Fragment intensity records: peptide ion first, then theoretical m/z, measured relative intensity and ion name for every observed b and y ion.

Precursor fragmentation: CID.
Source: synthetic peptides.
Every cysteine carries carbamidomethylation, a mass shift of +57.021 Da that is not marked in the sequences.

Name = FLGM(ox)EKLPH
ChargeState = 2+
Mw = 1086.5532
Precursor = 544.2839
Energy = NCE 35
No.,mass/charge,Abund,label
1,932.491,26,b8+
2,835.438,57,b7+
3,827.408,72,y7+
4,770.387,17,y6+
5,722.354,15,b6+
6,623.351,15,y5+
7,594.259,11,b5+
8,494.309,19,y4+
9,470.750,32,y8++
10,466.749,6,b8++
11,465.217,9,b4+
12,414.208,100,y7++
13,385.697,6,y6++
14,366.214,11,y3+
15,361.681,4,b6++
16,318.181,15,b3+
17,312.179,4,y5++
18,261.160,15,b2+
19,253.130,32,y2+
20,156.077,11,y1+

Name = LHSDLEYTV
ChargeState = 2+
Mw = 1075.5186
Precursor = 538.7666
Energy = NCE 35
No.,mass/charge,Abund,label
1,959.447,22,b8+
2,858.399,43,b7+
3,695.336,24,b6+
4,566.293,5,b5+
5,511.240,13,y4+
6,480.227,100,b8++
7,453.209,1,b4+
8,429.703,6,b7++
9,382.197,15,y3+
10,251.150,1,b2+
11,219.134,18,y2+

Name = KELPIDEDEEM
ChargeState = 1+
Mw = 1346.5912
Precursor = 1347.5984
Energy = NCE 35
No.,mass/charge,Abund,label
1,1219.503,6,y10+
2,1198.547,91,b10+
3,1090.461,48,y9+
4,1069.505,40,b9+
5,977.377,100,y8+
6,940.462,59,b8+
7,825.435,21,b7+
8,767.240,4,y6+
9,696.393,64,b6+
10,652.213,2,y5+
11,581.366,13,b5+
12,468.282,3,b4+

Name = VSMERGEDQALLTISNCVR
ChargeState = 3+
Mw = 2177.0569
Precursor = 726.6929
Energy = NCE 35
No.,mass/charge,Abund,label
1,1329.647,3,b12+
2,1216.563,10,b11+
3,1146.630,1,y10+
4,1103.479,5,b10+
5,1075.593,2,y9+
6,1032.442,3,b9+
7,1002.480,62,b18++
8,996.485,14,y17++
9,962.509,17,y8+
10,952.946,15,b17++
11,930.965,3,y16++
12,904.383,3,b8+
13,872.930,10,b16++
14,866.444,1,y15++
15,849.425,43,y7+
16,815.909,46,b15++
17,789.356,4,b7+
18,788.393,5,y14++
19,772.393,29,b14++
20,759.883,27,y13++
21,748.377,28,y6+
22,715.851,44,b13++
23,695.361,14,y12++
24,665.327,60,b12++
25,660.313,13,b6+
26,637.848,9,y11++
27,635.293,100,y5+
28,608.785,37,b11++
29,603.292,3,b5+
30,573.819,6,y10++
31,552.243,12,b10++
32,548.261,43,y4+
33,538.300,5,y9++
34,516.724,2,b9++
35,481.758,9,y8++
36,452.695,5,b8++
37,434.218,10,y3+
38,425.216,1,y7++
39,395.182,4,b7++
40,374.692,2,y6++
41,302.150,1,b5++
42,274.187,3,y2+

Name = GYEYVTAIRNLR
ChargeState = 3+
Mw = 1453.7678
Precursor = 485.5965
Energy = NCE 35
No.,mass/charge,Abund,label
1,617.849,100,y10++
2,612.266,1,b5+
3,553.327,30,y9++
4,513.198,1,b4+
5,471.796,8,y8++
6,422.262,5,y7++
7,371.738,4,y6++
8,350.135,4,b3+
9,221.092,10,b2+

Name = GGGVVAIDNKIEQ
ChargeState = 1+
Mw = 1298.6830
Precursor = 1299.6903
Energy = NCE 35
No.,mass/charge,Abund,label
1,1185.647,6,y11+
2,1153.621,100,b12+
3,1029.557,7,y9+
4,1024.579,97,b11+
5,930.489,15,y8+
6,911.495,16,b10+
7,859.452,8,y7+
8,783.400,4,b9+
9,746.368,18,y6+
10,669.357,4,b8+
11,631.341,20,y5+
12,554.330,7,b7+
13,517.298,3,y4+
14,441.246,3,b6+

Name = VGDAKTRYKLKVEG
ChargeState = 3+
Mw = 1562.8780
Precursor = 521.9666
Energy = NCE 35
No.,mass/charge,Abund,label
1,836.488,2,y7+
2,732.912,100,y13++
3,704.401,22,y12++
4,680.409,12,b12++
5,673.424,3,y6+
6,646.888,33,y11++
7,630.875,19,b11++
8,611.369,12,y10++
9,572.304,2,b6+
10,566.827,2,b10++
11,547.322,13,y9++
12,545.329,10,y5+
13,510.285,25,b9++
14,496.798,48,y8++
15,471.256,3,b5+
16,446.238,1,b8++
17,432.245,27,y4+
18,364.706,4,b7++
19,343.161,2,b4+
20,304.150,2,y3+
21,272.124,6,b3+
22,157.097,1,b2+

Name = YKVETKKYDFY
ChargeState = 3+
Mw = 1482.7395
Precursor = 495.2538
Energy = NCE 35
No.,mass/charge,Abund,label
1,964.477,2,y7+
2,749.419,2,b6+
3,735.335,7,y5+
4,660.845,32,y10++
5,651.840,100,b10++
6,621.324,4,b5+
7,607.240,4,y4+
8,596.798,66,y9++
9,578.306,40,b9++
10,547.264,3,y8++
11,520.277,26,b4+
12,482.742,91,y7++
13,444.177,1,y3+
14,439.261,4,b7++
15,432.219,4,y6++
16,391.234,7,b3+
17,329.150,14,y2+
18,311.166,2,b5++
19,292.166,12,b2+
20,182.081,28,y1+
21,146.586,2,b2++